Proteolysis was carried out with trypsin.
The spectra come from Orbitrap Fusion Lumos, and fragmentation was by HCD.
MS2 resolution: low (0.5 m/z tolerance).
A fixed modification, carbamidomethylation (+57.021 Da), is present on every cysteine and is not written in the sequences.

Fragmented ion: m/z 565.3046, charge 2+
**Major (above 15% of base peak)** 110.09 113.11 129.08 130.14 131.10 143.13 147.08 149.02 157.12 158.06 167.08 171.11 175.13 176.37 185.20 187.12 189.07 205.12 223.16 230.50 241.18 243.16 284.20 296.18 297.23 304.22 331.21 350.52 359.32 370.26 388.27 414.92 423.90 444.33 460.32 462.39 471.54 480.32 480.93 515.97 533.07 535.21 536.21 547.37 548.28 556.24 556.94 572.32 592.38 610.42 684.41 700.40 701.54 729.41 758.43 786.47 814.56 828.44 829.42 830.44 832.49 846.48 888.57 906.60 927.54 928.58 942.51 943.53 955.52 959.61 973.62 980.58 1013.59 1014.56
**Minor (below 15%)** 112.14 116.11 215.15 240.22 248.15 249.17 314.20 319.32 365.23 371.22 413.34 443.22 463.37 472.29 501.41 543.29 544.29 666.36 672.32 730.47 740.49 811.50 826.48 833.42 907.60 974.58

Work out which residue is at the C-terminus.
That is arginine (R).

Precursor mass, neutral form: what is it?
A neutral mass of 1128.595 Da follows from (m/z − 1.00728) × 2.

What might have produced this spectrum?
VALEQERER
ID confidence: 0.99

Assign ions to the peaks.
175.13: y1, 515.97: y8(2+), 171.11: b2, 143.13: a2, 359.32: y5(2+), 284.20: b3, 480.32: y7(2+), 955.52: b8, 460.32: y3, 828.44: y6-18, 423.90: y6(2+), 157.12: y1-18, 304.22: y2, 572.32: y4-17, 556.24: precursor-18(2+), 846.48: y6, 959.61: y7, 443.22: y3-17, 413.34: b4, 826.48: b7

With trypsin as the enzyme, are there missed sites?
Missed after R7; count 1.